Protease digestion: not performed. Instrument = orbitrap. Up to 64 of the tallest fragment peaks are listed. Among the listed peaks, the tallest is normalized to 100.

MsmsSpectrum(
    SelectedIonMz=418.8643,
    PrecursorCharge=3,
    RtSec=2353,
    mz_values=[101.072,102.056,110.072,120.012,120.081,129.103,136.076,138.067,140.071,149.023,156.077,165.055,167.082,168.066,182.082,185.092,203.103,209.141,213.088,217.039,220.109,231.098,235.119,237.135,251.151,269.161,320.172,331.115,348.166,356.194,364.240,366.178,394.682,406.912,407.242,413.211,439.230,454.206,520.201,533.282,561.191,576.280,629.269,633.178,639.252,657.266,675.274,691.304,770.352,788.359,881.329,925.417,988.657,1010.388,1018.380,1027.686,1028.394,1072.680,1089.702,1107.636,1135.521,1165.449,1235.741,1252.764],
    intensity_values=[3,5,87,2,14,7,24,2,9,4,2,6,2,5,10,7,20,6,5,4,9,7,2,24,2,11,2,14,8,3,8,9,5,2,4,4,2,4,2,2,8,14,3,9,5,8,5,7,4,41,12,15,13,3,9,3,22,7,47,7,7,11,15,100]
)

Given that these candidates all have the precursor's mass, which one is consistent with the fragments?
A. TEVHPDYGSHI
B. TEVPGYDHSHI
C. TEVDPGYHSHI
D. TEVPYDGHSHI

TEVHPDYGSHI, listed as A.

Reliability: 99%
Fragment annotation: [(102.056, "immonium E"), (110.072, "immonium H"), (136.076, "immonium Y"), (203.103, "a2"), (213.088, "b2-H2O"), (231.098, "b2"), (251.151, "y2-H2O"), (269.161, "y2"), (348.166, "EVH-H2O internal"), (356.194, "y3"), (366.178, "EVH internal"), (394.682, "y7^2"), (413.211, "y4"), (454.206, "y8-H2O^2"), (520.201, "PDYGS internal"), (576.280, "y5"), (657.266, "PDYGSH internal"), (691.304, "y6"), (770.352, "y7-H2O"), (788.359, "y7"), (925.417, "y8"), (1135.521, "y10-H2O")]